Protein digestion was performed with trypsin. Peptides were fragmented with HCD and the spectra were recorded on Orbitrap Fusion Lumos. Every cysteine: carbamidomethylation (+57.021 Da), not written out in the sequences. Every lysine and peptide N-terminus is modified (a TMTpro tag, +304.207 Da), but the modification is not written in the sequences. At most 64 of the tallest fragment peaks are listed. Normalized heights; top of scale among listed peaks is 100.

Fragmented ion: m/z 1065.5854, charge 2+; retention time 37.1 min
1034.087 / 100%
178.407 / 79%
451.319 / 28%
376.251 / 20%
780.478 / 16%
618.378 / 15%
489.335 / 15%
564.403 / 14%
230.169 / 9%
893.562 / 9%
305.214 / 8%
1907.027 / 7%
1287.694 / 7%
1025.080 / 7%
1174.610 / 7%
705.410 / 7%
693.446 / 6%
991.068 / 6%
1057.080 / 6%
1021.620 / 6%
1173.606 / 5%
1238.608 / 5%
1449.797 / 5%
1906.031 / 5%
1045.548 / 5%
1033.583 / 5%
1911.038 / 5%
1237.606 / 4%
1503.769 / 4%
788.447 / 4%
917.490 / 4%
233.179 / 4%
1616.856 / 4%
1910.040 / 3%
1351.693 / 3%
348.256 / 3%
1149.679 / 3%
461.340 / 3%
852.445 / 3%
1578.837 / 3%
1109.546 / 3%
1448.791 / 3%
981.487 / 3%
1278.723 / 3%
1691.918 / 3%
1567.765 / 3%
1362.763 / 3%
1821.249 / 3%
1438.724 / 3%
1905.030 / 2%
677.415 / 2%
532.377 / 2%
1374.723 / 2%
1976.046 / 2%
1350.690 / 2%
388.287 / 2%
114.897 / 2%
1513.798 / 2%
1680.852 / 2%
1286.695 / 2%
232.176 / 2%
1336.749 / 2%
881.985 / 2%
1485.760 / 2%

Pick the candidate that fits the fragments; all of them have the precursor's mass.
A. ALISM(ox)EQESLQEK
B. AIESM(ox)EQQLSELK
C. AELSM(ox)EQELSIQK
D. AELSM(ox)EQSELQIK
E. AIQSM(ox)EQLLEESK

AIESM(ox)EQQLSELK, listed as B.

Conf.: 0.99
Peak assignments: 305.21 is whole tag, 348.26 is a1, 376.25 is b1, 451.32 is y1, 461.34 is a2, 489.34 is b2, 564.40 is y2, 618.38 is b3, 677.42 is a4, 693.45 is y3, 705.41 is b4, 780.48 is y4, 788.45 is b5-CH4SO, 852.45 is b5, 893.56 is y5, 917.49 is b6-CH4SO, 981.49 is b6, 1021.62 is y6, 1033.58 is precursor-CH4SO++, 1045.55 is b7-CH4SO, 1109.55 is b7, 1149.68 is y7, 1173.61 is b8-CH4SO, 1174.61 is b8-CH4SO iso1, 1237.61 is b8, 1238.61 is b8 iso1, 1278.72 is y8, 1286.70 is b9-CH4SO, 1350.69 is b9, 1351.69 is b9 iso1, 1448.79 is y10-CH4SO, 1449.80 is y10-CH4SO iso1